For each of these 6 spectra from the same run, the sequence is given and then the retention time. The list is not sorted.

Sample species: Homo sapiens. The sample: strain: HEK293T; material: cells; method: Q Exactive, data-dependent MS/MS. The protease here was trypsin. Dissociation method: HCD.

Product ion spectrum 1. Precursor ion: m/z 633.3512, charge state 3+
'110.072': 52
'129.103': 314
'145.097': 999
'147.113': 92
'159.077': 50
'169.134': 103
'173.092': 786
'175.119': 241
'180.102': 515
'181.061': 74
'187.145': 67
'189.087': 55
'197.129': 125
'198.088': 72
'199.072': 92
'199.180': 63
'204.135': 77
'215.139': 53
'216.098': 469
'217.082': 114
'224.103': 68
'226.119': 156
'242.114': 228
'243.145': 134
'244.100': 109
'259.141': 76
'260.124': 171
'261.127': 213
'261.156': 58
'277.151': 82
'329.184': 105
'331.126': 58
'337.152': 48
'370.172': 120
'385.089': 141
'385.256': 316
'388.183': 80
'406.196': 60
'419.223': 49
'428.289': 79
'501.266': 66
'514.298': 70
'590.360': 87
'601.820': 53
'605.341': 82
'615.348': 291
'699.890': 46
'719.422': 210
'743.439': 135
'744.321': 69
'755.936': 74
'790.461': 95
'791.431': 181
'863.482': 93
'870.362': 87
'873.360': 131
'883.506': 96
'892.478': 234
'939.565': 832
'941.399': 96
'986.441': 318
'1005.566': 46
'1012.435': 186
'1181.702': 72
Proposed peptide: TASQLSENKPVKTEPLR
P(correct): 99%
Marked peaks:
ion	m/z
y1	175.12
y3	385.26
y4	514.30
y5	615.35
y6	743.44
y8	939.57
y10	1181.70
y13^2+	755.94
y15^2+	863.48
b2	173.09
b3	260.12
b4	388.18
b5	501.27
b3-18	242.11
b4-18	370.17
a2	145.10
AS internal	159.08
PV-28 internal	169.13
SE-28 internal	189.09
PV internal	197.13
SQ-18 internal	198.09
SE-18 internal	199.07
SQ internal	216.10
SE internal	217.08
NK internal	243.15
SQL internal	329.18
SEN internal	331.13
Eluted at 50.4 min

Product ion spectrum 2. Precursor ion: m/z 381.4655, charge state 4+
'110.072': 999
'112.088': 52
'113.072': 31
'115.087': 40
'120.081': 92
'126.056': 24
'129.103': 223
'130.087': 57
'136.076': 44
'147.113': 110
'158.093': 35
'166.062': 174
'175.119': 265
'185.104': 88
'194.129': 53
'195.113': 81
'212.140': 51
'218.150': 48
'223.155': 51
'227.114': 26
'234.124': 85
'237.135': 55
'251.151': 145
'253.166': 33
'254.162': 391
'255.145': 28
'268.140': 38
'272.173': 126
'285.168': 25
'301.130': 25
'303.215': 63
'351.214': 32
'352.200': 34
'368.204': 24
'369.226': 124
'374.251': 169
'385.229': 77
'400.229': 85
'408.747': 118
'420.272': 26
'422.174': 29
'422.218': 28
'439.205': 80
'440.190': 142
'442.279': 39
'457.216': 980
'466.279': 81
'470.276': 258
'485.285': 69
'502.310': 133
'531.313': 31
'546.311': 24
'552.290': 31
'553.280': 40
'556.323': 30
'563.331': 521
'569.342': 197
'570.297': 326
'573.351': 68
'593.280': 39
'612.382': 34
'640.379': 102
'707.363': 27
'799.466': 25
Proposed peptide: QRGDIHPRPPPPR
P(correct): 99%
Marked peaks:
ion	m/z
y1	175.12
y2	272.17
y3	369.23
y4	466.28
y5	563.33
y7^2+	408.75
b2	285.17
b4	457.22
b5	570.30
b6	707.36
y1-17	158.09
y2-18	254.16
y2-17	255.15
y3-18	351.21
y3-17	352.20
y5-17	546.31
y7-17	799.47
y7-17^2+	400.23
b2-17	268.14
b4-18	439.21
b4-17	440.19
b5-18	552.29
b5-17	553.28
PP internal	195.11
IH-28 internal	223.16
IH internal	251.15
Imm-H	110.07
Imm-R-17	112.09
Eluted at 29.1 min

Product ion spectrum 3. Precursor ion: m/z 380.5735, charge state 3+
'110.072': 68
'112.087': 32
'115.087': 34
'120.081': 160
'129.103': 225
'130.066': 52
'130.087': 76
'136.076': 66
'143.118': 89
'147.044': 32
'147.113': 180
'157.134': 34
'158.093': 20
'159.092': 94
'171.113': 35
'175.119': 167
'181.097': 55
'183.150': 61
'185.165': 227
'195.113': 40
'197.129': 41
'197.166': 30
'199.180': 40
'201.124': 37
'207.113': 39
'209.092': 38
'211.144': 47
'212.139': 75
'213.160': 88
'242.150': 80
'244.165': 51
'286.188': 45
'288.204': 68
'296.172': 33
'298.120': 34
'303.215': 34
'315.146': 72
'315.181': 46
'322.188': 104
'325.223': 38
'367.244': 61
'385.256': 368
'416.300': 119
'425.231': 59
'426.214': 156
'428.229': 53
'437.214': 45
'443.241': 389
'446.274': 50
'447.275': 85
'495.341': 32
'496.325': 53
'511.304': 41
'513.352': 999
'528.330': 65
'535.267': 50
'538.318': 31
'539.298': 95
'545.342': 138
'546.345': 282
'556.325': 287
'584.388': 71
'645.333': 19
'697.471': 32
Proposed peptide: KWQLAPLRK
P(correct): 99%
Marked peaks:
ion	m/z
y1	147.11
y2	303.22
y3	416.30
y4	513.35
y5	584.39
y6	697.47
b2	315.18
b2^2+	158.09
b3	443.24
b4	556.33
y1-18	129.10
y1-17	130.09
y2-17	286.19
y4-18	495.34
y4-17	496.33
b3-18	425.23
b3-17	426.21
b4-18	538.32
b4-17	539.30
a4	528.33
PL-28 internal	183.15
PL internal	211.14
QL internal	242.15
WQ internal	315.15
PLR internal	367.24
WQL internal	428.23
Imm-R-17	112.09
Imm-W	159.09
Eluted at 86.7 min

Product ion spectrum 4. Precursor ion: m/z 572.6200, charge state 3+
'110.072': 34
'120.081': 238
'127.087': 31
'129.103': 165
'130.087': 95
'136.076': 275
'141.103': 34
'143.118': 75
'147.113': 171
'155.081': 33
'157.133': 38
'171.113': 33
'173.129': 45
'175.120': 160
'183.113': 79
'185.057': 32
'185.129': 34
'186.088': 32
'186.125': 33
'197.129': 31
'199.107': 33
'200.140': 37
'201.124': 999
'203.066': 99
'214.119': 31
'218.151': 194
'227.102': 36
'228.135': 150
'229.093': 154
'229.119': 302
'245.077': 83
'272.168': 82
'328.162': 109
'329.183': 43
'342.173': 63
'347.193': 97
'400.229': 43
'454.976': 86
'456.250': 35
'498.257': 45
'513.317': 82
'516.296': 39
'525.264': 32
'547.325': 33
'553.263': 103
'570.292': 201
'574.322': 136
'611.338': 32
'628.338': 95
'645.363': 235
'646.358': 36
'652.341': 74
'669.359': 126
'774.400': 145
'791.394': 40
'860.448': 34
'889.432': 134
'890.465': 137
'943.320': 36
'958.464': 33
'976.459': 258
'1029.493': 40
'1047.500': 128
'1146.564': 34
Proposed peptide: DLLNNVASDEANLEAK
P(correct): 99%
Marked peaks:
ion	m/z
y1	147.11
y2	218.15
y3	347.19
y5	574.32
y6	645.36
y7	774.40
y8	889.43
y9	976.46
y10	1047.50
y11	1146.56
b2	229.12
b4	456.25
b5	570.29
b6	669.36
y1-18	129.10
y1-17	130.09
y2-18	200.14
y3-18	329.18
y6-17	628.34
y9-18	958.46
y10-18	1029.49
b5-17	553.26
b6-17	652.34
a2	201.12
VA-28 internal	143.12
VA internal	171.11
SD-18 internal	185.06
AN internal	186.09
NV-28 internal	186.13
SD internal	203.07
NV internal	214.12
LN internal	228.14
NN internal	229.09
DE internal	245.08
NNV internal	328.16
Eluted at 171.7 min

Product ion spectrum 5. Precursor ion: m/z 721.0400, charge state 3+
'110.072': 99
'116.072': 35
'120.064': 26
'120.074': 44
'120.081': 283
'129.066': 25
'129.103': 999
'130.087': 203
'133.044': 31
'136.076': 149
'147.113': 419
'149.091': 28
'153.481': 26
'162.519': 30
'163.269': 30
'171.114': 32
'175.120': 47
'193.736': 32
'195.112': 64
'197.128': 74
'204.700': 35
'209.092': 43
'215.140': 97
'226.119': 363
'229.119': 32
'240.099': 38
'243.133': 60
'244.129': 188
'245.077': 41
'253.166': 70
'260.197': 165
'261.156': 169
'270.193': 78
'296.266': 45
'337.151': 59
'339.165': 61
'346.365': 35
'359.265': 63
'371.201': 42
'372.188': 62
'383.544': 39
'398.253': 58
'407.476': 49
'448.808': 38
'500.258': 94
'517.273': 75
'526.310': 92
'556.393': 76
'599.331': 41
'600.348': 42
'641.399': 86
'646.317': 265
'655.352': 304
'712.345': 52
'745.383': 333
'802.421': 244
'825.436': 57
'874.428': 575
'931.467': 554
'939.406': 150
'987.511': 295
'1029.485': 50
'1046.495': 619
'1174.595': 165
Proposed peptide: RLQQEFEDKLEVEQQNK
P(correct): 90%
Marked peaks:
ion	m/z
y1	147.11
y2	261.16
y3^2+	195.11
y4	517.27
y5	646.32
y6	745.38
y7	874.43
y8	987.51
b2	270.19
b3	398.25
b4	526.31
b5	655.35
b6	802.42
b7	931.47
b8	1046.50
b9	1174.60
y1-18	129.10
y1-17	130.09
y2-17	244.13
y3-17	372.19
b2-17	253.17
LE-28 internal	215.14
EV internal	229.12
LE internal	243.13
ED internal	245.08
Imm-F	120.08
Eluted at 105.4 min

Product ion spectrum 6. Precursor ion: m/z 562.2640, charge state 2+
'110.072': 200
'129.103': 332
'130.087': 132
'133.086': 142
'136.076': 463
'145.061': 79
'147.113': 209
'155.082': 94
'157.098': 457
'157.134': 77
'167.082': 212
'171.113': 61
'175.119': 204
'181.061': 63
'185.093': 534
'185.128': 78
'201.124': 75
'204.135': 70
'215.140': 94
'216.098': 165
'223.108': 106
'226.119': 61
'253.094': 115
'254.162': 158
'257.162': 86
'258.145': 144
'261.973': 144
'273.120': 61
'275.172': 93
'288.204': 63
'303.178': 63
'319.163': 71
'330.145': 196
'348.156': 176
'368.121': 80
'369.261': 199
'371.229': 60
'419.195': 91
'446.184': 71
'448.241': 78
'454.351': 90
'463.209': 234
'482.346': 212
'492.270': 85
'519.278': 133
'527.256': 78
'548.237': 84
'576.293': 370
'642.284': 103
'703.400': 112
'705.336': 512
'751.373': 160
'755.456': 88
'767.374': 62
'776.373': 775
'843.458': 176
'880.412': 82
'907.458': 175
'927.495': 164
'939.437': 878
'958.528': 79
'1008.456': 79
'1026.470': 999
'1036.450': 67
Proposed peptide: PSYAEIC(cam)QR
P(correct): 99%
Marked peaks:
ion	m/z
y1	175.12
y2	303.18
y3	463.21
y4	576.29
y5	705.34
y6	776.37
y7	939.44
y8	1026.47
b2	185.09
b3	348.16
b4	419.20
b5	548.24
y3-17	446.18
y8-18	1008.46
b2-18	167.08
b3-18	330.15
a2	157.10
Imm-Y	136.08
Eluted at 61.7 min